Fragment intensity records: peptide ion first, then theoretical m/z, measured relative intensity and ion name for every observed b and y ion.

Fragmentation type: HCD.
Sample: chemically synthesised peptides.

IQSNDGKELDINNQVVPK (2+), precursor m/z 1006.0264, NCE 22
[242.150,10] [b2] | [244.166,100] [y2] | [329.182,4] [b3] | [343.234,23] [y3] | [442.302,7] [y4] |
[558.252,22] [b5] | [570.361,4] [y5] | [727.404,6] [y13(2+)] | [743.368,11] [b7] | [785.379,21] [b14(2+)] |
[798.447,9] [y7] | [834.913,26] [b15(2+)] | [872.411,13] [b8] | [884.447,36] [b16(2+)] | [885.455,50] [y16(2+)] |
[911.531,31] [y8] | [949.484,5] [y17(2+)] | [985.495,13] [b9] | [1026.558,13] [y9] | [1100.522,26] [b10] |
[1139.642,13] [y10] | [1213.606,10] [b11] | [1268.684,15] [y11] | [1453.801,18] [y13] | [1569.750,6] [b14] |
[1668.819,12] [b15] | [1767.887,49] [b16]

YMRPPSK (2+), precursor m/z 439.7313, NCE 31
[147.113,36] [y1] | [234.145,5] [y2] | [274.636,13] [b4(2+)] | [295.111,6] [b2] | [323.163,4] [b5(2+)] |
[331.198,8] [y3] | [358.200,6] [y6(2+)] | [428.250,33] [y4] | [451.212,46] [b3] | [548.265,10] [b4] |
[584.352,83] [y5] | [715.392,100] [y6] | [732.350,41] [b6]

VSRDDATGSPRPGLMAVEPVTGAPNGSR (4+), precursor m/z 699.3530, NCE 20
[265.638,5] [y5(2+)] | [301.156,1] [y6(2+)] | [373.177,1] [b7(2+)] | [380.191,5] [y8(2+)] | [433.215,1] [y4] |
[478.251,51] [y10(2+)] | [514.256,1] [b15(3+)] | [530.268,20] [y5] | [537.935,8] [b16(3+)] | [542.773,5] [y11(2+)] |
[570.958,8] [b17(3+)] | [601.305,4] [y6] | [613.972,10] [b18(3+)] | [646.323,5] [b19(3+)] | [658.327,24] [y7] |
[679.346,3] [b20(3+)] | [693.346,7] [y14(2+)] | [705.360,5] [b14(2+)] | [713.028,10] [b21(3+)] | [732.036,1] [b22(3+)] |
[755.715,1] [b23(3+)] | [759.374,25] [y8] | [770.880,11] [b15(2+)] | [778.398,1] [y16(2+)] | [806.399,33] [b16(2+)] |
[855.933,32] [b17(2+)] | [858.443,5] [y9] | [920.455,100] [b18(2+)] | [955.496,24] [y10] | [1018.515,8] [b20(2+)] |
[1069.039,1] [b21(2+)] | [1084.538,2] [y11] | [1097.550,1] [b22(2+)] | [1133.068,2] [b23(2+)]